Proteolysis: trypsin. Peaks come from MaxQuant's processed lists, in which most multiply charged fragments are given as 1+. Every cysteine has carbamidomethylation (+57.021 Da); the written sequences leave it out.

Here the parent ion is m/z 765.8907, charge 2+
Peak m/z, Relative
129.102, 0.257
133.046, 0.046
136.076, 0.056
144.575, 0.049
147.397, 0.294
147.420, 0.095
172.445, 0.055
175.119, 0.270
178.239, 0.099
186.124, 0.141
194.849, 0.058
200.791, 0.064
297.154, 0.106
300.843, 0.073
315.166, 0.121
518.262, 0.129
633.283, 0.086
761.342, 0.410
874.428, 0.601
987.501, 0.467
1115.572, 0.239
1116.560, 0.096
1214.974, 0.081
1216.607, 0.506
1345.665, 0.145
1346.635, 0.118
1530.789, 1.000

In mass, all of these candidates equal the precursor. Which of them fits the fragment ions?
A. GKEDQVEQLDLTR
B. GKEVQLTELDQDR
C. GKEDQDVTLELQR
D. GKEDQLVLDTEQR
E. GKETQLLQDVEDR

The peptide is GKETQLLQDVEDR (E). How many b and y ions match? 5 for A, 5 for B, 5 for C, 5 for D and 11 for E.

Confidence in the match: 99%
Assignments:
  175.119 y1
  518.262 y4
  633.283 y5
  761.342 y6
  874.428 y7
  987.501 y8
  1115.572 y9
  1216.607 y10
  1345.665 y11
  186.124 b2
  315.166 b3
  297.154 b3-H2O